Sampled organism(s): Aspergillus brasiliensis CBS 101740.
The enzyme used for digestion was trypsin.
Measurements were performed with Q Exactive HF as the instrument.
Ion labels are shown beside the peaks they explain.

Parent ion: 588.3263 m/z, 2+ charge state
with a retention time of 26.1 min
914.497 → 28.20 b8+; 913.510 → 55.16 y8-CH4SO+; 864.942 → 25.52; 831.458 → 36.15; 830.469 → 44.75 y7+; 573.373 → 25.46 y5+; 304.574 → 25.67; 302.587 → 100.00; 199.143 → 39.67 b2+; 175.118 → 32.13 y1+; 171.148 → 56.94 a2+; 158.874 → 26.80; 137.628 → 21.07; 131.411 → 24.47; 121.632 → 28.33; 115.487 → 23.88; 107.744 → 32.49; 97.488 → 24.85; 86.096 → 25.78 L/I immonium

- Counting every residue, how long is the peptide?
  10 residues in total.

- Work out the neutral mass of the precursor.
  With 1.00728 as the proton mass, (m/z − 1.00728) × 2 = 1174.638 Da.

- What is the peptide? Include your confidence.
  VVM(+15.99)QEVIVSR [0.99]

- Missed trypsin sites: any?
  No missed cleavages.

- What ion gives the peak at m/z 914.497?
  Ion: b8+. m/z: 914.497. Corresponds to the first 8 residues (VVMQEVIV), charge 1+.

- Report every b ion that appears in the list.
  b2 and b8.

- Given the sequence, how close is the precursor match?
  Calc. m/z 588.3263, error 0.0 ppm.